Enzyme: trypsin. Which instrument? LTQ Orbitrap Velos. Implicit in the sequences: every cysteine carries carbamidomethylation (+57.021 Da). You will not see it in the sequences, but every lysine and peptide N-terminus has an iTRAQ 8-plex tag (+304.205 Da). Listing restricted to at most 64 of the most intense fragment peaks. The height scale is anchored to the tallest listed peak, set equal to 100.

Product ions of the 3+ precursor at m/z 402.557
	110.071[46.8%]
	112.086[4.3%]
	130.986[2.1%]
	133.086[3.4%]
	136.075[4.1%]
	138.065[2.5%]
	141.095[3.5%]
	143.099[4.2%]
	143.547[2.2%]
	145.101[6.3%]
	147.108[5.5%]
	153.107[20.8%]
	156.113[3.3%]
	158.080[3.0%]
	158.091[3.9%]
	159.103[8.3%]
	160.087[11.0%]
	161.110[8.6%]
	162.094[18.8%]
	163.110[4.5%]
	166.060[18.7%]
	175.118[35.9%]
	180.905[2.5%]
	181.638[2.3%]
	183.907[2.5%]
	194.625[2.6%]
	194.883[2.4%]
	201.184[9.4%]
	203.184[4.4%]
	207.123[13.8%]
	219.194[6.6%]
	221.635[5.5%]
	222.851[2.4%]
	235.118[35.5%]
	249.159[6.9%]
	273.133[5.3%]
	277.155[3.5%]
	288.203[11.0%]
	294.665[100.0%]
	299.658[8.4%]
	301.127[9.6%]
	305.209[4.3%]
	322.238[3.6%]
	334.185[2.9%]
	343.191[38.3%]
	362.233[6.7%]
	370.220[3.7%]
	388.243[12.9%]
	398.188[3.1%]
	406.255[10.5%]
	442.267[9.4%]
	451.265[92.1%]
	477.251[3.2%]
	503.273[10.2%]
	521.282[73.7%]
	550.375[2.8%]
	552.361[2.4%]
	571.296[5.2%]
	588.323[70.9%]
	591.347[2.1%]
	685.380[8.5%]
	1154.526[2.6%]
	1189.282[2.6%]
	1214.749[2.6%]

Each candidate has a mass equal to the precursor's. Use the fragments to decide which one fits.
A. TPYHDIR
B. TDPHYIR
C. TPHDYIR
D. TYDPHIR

TDPHYIR (B).

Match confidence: 99%
Matched peaks:
110.071,immonium H
112.086,immonium R-NH3
136.075,immonium Y
158.091,y1-NH3
175.118,y1
207.123,internal PH-CO
235.118,internal PH
249.159,internal YI-CO
273.133,internal HY-CO
277.155,internal YI
288.203,y2
294.665,y4++
301.127,internal HY
305.209,intact tag
343.191,y5++
406.255,b1
451.265,y3
503.273,b2-H2O
521.282,b2
571.296,y4-NH3
588.323,y4
685.380,y5